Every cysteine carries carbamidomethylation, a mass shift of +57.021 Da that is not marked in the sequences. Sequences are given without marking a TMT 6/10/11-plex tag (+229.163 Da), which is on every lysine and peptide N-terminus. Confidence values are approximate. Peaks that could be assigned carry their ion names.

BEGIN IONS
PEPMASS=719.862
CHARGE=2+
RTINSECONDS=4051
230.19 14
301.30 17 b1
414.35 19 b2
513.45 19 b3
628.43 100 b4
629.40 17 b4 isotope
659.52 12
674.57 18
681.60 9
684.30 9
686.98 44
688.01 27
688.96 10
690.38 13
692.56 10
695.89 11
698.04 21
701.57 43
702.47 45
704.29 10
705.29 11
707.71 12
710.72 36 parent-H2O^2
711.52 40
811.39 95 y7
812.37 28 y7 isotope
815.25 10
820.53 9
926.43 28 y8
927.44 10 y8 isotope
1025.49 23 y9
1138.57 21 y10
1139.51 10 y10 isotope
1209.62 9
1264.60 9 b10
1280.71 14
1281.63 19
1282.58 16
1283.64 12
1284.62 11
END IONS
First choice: ALVDTSCSSNR (near certain, 99%)
Formula: C54[13C]4H100N17[15N]O22S | Calculated monoisotopic mass: 1437.7085 Da | Cleavages seen: 5 of 10 | Taxon: Homo sapiens

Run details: Origin (species): Homo sapiens. Protein digestion was performed with trypsin. Spectra were acquired by CID fragmentation; the instrument was Orbitrap Fusion. Expect fragment mass errors of up to 0.5 m/z.